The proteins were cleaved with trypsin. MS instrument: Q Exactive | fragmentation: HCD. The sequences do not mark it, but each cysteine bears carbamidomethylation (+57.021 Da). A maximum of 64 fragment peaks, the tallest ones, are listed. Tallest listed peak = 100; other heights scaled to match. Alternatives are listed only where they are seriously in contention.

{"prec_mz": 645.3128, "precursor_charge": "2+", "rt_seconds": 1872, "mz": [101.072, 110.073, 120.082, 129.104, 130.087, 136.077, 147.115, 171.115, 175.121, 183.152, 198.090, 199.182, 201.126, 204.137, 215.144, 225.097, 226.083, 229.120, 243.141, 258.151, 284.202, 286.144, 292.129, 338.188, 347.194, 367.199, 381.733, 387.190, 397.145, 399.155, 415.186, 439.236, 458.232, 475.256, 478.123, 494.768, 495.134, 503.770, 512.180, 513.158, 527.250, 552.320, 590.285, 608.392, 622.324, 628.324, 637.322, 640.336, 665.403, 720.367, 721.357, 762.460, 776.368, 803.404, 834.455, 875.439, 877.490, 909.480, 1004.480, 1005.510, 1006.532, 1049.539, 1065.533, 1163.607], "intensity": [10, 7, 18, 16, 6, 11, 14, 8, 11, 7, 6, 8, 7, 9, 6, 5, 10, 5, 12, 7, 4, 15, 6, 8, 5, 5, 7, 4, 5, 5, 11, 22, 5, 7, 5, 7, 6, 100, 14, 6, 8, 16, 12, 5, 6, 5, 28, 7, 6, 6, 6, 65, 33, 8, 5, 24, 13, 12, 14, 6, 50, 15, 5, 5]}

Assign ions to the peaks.
| m/z | ion |
|---|---|
| 147.115 | y1 +K |
| 347.194 | y3 +AE |
| 475.256 | y4 +Q |
| 590.285 | y5 +D |
| 776.368 | y6 +W |
| 875.439 | y7 +V |
| 1004.480 | y8 +E |
| 286.144 | b3 +GDI |
| 415.186 | b4 +E |
| 129.104 | y1-H2O |
| 130.087 | y1-NH3 |
| 458.232 | y4-NH3 |
| 258.151 | a3 |
| 387.190 | a4 |
| 101.072 | Q immonium |

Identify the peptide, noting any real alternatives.
GDIEVWDQAEK
ID confidence: 99%

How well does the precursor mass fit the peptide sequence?
Taking 645.3040 as the calculated m/z, the error equals +13.6 ppm.